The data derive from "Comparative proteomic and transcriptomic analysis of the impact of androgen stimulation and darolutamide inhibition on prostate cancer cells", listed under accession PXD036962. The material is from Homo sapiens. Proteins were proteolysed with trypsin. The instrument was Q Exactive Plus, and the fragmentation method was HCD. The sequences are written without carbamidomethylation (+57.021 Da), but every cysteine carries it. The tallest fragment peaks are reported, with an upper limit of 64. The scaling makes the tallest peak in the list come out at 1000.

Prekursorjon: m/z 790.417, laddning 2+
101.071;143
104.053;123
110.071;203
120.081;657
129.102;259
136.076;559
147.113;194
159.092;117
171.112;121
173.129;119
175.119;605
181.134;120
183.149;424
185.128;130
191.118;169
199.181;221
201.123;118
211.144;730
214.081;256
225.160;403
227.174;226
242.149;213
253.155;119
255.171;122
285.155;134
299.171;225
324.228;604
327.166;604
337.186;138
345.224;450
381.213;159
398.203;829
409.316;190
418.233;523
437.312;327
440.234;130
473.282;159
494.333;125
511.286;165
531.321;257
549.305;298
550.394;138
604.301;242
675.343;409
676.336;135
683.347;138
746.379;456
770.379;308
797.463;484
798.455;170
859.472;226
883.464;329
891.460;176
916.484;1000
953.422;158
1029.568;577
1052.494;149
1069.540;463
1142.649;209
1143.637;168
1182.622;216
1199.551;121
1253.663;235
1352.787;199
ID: (+27.99)-NALALWLSHLEER (confidence 80%)
Measured neutral mass: 1578.819 Da
Assignments:
ion	m/z
b4	398.203
y1	175.119
b3	327.166
y8	1069.540
y7	883.464
y6	770.379
b2	214.081
y10	1253.663
a3	299.171
y9	1182.622
imm(H)	110.071
b5	511.286
y5	683.347
imm(W)	159.092